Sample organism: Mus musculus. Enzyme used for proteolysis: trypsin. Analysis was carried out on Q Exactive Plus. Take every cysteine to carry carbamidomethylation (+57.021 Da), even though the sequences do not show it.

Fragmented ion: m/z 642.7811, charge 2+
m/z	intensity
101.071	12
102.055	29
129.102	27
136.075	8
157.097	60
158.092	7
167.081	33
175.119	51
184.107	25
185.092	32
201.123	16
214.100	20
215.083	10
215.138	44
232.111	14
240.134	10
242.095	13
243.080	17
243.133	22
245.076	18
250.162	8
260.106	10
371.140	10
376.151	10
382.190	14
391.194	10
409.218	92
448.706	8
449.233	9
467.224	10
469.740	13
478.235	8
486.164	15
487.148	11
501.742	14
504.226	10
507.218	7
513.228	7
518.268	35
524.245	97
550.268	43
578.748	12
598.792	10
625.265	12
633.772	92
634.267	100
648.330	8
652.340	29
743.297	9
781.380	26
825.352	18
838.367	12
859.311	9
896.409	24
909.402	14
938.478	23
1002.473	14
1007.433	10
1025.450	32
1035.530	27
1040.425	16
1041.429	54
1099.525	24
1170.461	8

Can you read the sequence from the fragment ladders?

The precursor m/z of 642.7811 at charge 2+ translates to a neutral mass of 1283.548 Da.

y-ion ladder, read starting at the C-terminus, from H2O plus a proton (19.018):
y1 175.119: +156.101 = R
y3 409.218: +234.099 = possibly A + Y, or F + S, or H + P (order not shown)
y4 524.245: +115.027 = maybe D
y5 652.340: +128.095 = K
y6 781.380: +129.040 = E
y7 896.409: +115.029 = D
y8 1025.450: +129.041 = E
Subtracting the last y ion from MH+: 259.10 = possibly C(+57.02) + V, or M + Q (order not shown)

Together the steps give {259.10}EDEK{115.027}{234.099}R, with each open stretch written as its mass.

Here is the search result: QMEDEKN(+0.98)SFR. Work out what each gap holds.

259.10 Da is QM, whose residues add up to 259.099.
115.027 Da is N(+0.98), whose residues add up to 115.027.
234.099 Da is SF, whose residues add up to 234.100.
Calculated mass 1283.545 Da; observed 1283.548 Da.

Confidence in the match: 99%
Peaks accounted for: a1 = 101.071; Imm-E = 102.055; y1-17 = 158.092; y1 = 175.119; a2 = 232.111; b2-18 = 242.095; b2-17 = 243.080; int. ED = 245.076; b2 = 260.106; b3-18 = 371.140; y6-18^2 = 382.190; y6^2 = 391.194; y3 = 409.218; y7^2 = 448.706; b4-18 = 486.164; b4-17 = 487.148; y8-18^2 = 504.226; y4-17 = 507.218; y8^2 = 513.228; y4 = 524.245; y9^2 = 578.748; precursor-18^2 = 633.772; precursor-17^2 = 634.267; y5 = 652.340; b6-18 = 743.297; y6 = 781.380; b7-17 = 859.311; y7 = 896.409; y8-18 = 1007.433; y8 = 1025.450